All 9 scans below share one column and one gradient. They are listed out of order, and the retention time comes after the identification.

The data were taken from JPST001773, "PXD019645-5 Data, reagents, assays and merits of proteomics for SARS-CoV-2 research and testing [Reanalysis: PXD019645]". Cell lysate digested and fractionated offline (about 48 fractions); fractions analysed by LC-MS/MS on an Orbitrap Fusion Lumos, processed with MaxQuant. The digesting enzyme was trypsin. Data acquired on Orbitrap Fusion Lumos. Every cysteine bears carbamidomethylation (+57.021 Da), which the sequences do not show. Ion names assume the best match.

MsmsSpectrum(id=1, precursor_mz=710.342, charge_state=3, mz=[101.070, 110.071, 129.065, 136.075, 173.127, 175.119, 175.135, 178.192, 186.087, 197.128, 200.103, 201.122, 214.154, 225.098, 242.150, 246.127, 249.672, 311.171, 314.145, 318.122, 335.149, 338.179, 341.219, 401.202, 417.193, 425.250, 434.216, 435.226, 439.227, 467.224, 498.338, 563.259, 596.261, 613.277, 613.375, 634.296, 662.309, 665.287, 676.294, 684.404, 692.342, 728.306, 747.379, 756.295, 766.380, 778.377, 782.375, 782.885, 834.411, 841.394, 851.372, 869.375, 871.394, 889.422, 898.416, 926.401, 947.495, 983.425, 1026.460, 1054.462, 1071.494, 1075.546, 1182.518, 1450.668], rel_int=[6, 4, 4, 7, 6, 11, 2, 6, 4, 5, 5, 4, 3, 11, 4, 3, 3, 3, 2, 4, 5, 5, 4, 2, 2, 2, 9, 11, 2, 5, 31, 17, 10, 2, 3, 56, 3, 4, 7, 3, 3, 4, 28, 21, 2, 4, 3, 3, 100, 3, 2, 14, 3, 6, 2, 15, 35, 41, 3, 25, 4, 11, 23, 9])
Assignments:
175.119: y1+ +R
335.149: y2+ +C
434.216: y3+ +V
563.259: y4+ +E
634.296: y5+ +A
747.379: y6+ +L
834.411: y7+ +S
947.495: y8+ +I
1075.546: y9+ +Q
225.098: b2+ +SH
338.179: b3+ +L
467.224: b4+ +E
596.261: b5+ +E
756.295: b6+ +C
869.375: b7+ +L
926.401: b8+ +G
983.425: b9+ +G
1054.462: b10+ +A
1182.518: b11+ +Q
318.122: y2-NH3+
417.193: y3-NH3+
851.372: b7-H2O+
889.422: b17-NH3++
439.227: a4+
728.306: a6+
1026.460: a10+
129.065: int GA
173.127: int IS-CO
186.087: int GGA
200.103: int AQ
201.122: int IS
214.154: int QI-CO
242.150: int QI
314.145: int GGAQ
401.202: int SLAE
101.070: Q immonium
110.071: H immonium
Putative peptide: SHLEECLGGAQISLAEVCR (99%)
Eluted at 10.8 min

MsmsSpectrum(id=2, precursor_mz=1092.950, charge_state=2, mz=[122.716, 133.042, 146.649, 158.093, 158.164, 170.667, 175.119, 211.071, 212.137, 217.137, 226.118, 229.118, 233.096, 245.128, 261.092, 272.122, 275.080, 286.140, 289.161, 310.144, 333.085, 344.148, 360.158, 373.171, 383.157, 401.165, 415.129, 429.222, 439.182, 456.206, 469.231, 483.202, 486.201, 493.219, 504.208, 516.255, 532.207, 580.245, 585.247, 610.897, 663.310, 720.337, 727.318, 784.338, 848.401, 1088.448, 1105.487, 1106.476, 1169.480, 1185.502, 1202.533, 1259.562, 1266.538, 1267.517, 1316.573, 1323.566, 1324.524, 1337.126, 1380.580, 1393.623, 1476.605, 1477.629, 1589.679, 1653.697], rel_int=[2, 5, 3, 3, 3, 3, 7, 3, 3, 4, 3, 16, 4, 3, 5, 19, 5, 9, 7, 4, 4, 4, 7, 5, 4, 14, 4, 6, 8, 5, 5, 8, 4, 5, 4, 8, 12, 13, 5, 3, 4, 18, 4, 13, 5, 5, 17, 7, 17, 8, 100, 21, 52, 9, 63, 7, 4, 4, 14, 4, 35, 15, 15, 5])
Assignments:
175.119: y1+ +R
289.161: y2+ +N
493.219: y4+ +GM[Oxidation]
580.245: y5+ +S
727.318: y6+ +F
784.338: y7+ +G
1169.480: y10+ +PCQ
585.247: y10++
1266.538: y11+ +P
1323.566: y12+ +G
1380.580: y13+ +G
1653.697: y15+ +LC
272.122: b3+ +GDV
401.165: b4+ +E
532.207: b5+ +M
158.093: y1-NH3+
429.222: y4-CH4SO+
720.337: y7-CH4SO+
848.401: y8-CH4SO+
1105.487: y10-CH4SO+
1202.533: y11-CH4SO+
1259.562: y12-CH4SO+
1316.573: y13-CH4SO+
1476.605: y14-CH4SO+
383.157: b4-H2O+
373.171: a4+
504.208: a5+
275.080: int CGG
360.158: int VEM
483.202: int PPCQ
133.042: C(cam) immonium
Putative peptide: GDVEMLCGGPPCQGFSGM[Oxidation]NR (99%)
Eluted at 10.2 min

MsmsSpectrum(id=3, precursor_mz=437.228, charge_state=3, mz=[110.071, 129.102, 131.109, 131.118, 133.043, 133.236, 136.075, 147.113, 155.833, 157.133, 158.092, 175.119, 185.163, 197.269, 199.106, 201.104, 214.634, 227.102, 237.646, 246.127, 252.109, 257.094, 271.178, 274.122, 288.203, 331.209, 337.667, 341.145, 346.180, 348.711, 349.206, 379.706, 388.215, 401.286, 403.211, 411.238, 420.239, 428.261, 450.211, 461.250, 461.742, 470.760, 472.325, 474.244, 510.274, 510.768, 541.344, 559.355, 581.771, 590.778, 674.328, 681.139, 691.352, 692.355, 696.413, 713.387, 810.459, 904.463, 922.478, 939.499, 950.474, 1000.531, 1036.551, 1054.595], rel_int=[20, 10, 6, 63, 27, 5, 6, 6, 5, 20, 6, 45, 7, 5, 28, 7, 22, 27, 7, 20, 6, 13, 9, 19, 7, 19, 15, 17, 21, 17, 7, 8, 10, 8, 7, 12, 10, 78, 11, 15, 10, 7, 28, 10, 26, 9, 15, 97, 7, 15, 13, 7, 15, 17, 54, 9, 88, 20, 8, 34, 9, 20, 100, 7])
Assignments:
175.119: y1+ +R
288.203: y2+ +L
401.286: y3+ +L
472.325: y4+ +A
559.355: y5+ +S
696.413: y6+ +H
348.711: y6++
810.459: y7+ +N
939.499: y8+ +E
1036.551: y9+ +P
274.122: b2+ +IC
158.092: y1-NH3+
271.178: y2-NH3+
541.344: y5-H2O+
922.478: y8-NH3+
461.250: y8-H2O++
461.742: y8-NH3++
246.127: a2+
199.106: int PE-CO
227.102: int PE
252.109: int NH
341.145: int PEN
110.071: H immonium
133.043: C(cam) immonium
Putative peptide: ICPENHSALLR (99%)
Eluted at 5.3 min

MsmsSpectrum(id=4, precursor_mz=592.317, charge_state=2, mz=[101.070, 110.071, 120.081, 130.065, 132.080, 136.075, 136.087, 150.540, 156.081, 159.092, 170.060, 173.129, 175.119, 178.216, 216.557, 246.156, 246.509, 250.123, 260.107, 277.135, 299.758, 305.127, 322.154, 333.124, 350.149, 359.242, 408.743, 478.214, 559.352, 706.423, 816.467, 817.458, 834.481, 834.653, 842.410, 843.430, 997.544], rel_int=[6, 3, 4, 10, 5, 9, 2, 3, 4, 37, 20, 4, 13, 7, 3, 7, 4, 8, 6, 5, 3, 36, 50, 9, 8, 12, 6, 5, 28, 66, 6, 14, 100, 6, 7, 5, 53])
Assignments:
175.119: y1+ +R
246.156: y2+ +A
359.242: y3+ +L
559.352: y5+ +SI
706.423: y6+ +F
834.481: y7+ +Q
997.544: y8+ +Y
350.149: b2+ +WY
816.467: y7-H2O+
817.458: y7-NH3+
408.743: y7-H2O++
322.154: a2+
101.070: Q immonium
120.081: F immonium
136.075: Y immonium
159.092: W immonium
Putative peptide: WYQFSILAR (99%)
Eluted at 13.3 min

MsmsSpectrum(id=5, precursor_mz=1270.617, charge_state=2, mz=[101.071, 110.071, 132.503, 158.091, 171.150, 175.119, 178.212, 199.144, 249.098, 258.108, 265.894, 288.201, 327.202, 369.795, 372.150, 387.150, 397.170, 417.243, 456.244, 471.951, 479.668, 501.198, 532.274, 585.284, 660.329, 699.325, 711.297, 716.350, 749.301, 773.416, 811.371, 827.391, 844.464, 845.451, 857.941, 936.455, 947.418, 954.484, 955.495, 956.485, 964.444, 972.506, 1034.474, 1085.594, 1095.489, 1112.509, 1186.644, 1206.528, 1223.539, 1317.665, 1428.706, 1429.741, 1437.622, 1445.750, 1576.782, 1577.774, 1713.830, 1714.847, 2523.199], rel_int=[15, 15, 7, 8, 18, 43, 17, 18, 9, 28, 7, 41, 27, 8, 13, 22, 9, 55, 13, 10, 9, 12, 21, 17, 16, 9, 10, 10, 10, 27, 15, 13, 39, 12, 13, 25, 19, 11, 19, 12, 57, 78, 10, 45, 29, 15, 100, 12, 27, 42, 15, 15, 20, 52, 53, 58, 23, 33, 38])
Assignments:
175.119: y1+ +R
288.201: y2+ +L
417.243: y3+ +E
532.274: y4+ +D
660.329: y5+ +Q
773.416: y6+ +L
844.464: y7+ +A
972.506: y8+ +Q
1085.594: y9+ +I
1186.644: y10+ +T
1317.665: y11+ +M
1445.750: y12+ +Q
1576.782: y13+ +M
1713.830: y14+ +H
199.144: b2+ +VV
327.202: b3+ +Q
456.244: b4+ +E
585.284: b5+ +E
699.325: b6+ +N
827.391: b7+ +Q
964.444: b8+ +H
1095.489: b9+ +M
1223.539: b10+ +Q
158.091: y1-NH3+
954.484: y8-H2O+
955.495: y8-NH3+
1428.706: y12-NH3+
1034.474: y17-NH3++
947.418: b8-NH3+
1206.528: b10-NH3+
1437.622: b12-H2O+
171.150: a2+
936.455: a8+
258.108: int QE
372.150: int ENQ
387.150: int QEE
101.071: Q immonium
110.071: H immonium
1577.774: y13+ 13C
1714.847: y14+ 13C
Putative peptide: VVQEENQHMQMTIQALQDELR (99%)
Eluted at 12.4 min

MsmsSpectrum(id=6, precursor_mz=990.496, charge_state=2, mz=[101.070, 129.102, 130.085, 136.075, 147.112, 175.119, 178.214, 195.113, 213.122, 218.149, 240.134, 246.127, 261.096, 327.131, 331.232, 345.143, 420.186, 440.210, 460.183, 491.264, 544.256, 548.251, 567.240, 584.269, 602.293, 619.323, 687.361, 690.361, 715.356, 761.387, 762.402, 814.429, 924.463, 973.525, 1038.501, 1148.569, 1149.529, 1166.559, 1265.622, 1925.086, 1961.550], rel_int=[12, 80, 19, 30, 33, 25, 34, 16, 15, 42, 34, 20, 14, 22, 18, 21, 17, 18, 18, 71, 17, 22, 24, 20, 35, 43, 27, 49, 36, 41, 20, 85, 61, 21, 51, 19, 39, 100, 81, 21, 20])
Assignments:
147.112: y1+ +K
218.149: y2+ +A
331.232: y3+ +I
491.264: y4+ +C
619.323: y5+ +Q
690.361: y6+ +A
761.387: y7+ +A
924.463: y8+ +Y
1038.501: y9+ +N
1166.559: y10+ +Q
1265.622: y11+ +V
715.356: b6+
814.429: b7+ +V
129.102: y1-H2O+
130.085: y1-NH3+
602.293: y5-NH3+
1149.529: y10-NH3+
240.134: b2-H2O+
584.269: b5-H2O+
687.361: a6+
420.186: int NYAA
101.070: Q immonium
136.075: Y immonium
Putative peptide: KEENTLVQNYAAQCIAK (99%)
Eluted at 8.1 min

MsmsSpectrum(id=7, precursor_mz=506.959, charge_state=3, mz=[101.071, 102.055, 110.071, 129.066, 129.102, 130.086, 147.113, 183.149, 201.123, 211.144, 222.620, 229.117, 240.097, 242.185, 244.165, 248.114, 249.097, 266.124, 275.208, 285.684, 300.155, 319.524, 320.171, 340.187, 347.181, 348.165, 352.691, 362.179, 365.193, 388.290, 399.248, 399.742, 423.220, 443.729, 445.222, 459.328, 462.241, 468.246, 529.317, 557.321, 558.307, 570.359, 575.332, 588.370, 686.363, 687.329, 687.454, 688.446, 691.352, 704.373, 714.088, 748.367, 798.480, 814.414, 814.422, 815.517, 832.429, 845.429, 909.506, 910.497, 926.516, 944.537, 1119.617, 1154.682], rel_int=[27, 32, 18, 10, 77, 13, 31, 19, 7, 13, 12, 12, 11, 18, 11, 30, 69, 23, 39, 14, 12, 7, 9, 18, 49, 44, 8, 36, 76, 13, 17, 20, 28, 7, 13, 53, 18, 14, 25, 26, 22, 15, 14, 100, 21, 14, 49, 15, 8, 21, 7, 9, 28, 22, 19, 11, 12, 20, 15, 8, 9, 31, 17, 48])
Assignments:
147.113: y1+ +K
275.208: y2+ +K
388.290: y3+ +L
459.328: y4+ +A
588.370: y5+ +E
944.537: y8+ +EQV
529.317: y9++ +L
1154.682: y10+ +P
266.124: b2+ +QH
365.193: b3+ +V
462.241: b4+ +P
575.332: b5+ +L
704.373: b6+ +E
352.691: b6++
832.429: b7+ +Q
129.102: y1-H2O+
130.086: y1-NH3+
570.359: y5-H2O+
285.684: y5-H2O++
798.480: y7-NH3+
399.248: y7-H2O++
399.742: y7-NH3++
248.114: b2-H2O+
249.097: b2-NH3+
347.181: b3-H2O+
348.165: b3-NH3+
445.222: b4-NH3+
222.620: b4-H2O++
557.321: b5-H2O+
558.307: b5-NH3+
686.363: b6-H2O+
814.422: b7-H2O+
101.071: a1+
183.149: int PL-CO
201.123: int VE-CO
211.144: int PL
229.117: int VE
242.185: int LK
300.155: int VEA
340.187: int PLE
468.246: int PLEQ
102.055: E immonium
110.071: H immonium
Putative peptide: QHVPLEQVEALKK (99%)
Eluted at 6.5 min

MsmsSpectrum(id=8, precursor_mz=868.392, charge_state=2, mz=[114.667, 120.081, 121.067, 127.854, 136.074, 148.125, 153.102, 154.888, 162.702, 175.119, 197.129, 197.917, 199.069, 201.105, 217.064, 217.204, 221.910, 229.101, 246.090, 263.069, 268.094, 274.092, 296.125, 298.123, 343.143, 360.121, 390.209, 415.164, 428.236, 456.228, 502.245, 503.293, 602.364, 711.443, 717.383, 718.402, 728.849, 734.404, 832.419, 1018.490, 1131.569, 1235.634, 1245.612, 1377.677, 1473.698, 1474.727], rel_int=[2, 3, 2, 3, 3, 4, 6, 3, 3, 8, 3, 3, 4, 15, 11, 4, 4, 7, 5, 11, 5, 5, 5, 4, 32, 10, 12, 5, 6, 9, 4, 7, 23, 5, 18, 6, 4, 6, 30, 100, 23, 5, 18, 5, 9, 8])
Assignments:
175.119: y1+ +R
390.209: y3+ +TN
503.293: y4+ +I
1131.569: y9+
1245.612: y10+ +N
1473.698: y12+ +PM
263.069: b2+ +M[Oxidation]D
360.121: b3+ +P
728.849: y12-NH3++
199.069: b2-CH4SO+
296.125: b3-CH4SO+
343.143: int PMN
Putative peptide: M[Oxidation]DPMNVWDDIITNR (99%)
Eluted at 15.0 min

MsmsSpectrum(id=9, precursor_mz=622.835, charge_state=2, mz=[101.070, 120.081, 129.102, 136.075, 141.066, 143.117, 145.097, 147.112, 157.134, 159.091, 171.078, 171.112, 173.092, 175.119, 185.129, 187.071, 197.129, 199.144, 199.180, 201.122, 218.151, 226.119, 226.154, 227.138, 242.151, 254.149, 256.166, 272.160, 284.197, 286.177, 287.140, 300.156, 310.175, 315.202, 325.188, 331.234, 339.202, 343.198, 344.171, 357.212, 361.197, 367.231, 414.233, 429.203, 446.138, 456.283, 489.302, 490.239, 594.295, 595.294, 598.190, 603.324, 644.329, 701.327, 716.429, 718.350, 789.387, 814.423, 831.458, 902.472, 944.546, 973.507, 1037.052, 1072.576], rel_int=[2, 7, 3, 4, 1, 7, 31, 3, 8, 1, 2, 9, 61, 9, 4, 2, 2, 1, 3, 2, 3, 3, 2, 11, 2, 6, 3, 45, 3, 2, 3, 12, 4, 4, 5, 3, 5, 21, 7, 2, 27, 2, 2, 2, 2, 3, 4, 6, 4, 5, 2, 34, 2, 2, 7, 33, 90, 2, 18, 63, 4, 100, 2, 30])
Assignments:
175.119: y1+ +R
361.197: y2+ +W
490.239: y3+ +E
603.324: y4+ +L
718.350: y5+ +D
789.387: y6+ +A
902.472: y7+ +I
973.507: y8+ +A
1072.576: y9+ +V
173.092: b2+ +TA
272.160: b3+ +V
343.198: b4+ +A
456.283: b5+ +I
344.171: y2-NH3+
701.327: y5-NH3+
254.149: b3-H2O+
325.188: b4-H2O+
145.097: a2+
315.202: a4+
143.117: int AV-CO
157.134: int AI-CO
171.112: int AV
185.129: int AI
187.071: int AD
242.151: int AVA
256.166: int AIA
284.197: int VAI
300.156: int IAD
159.091: W immonium
Putative peptide: TAVAIADLEWR (99%)
Eluted at 12.5 min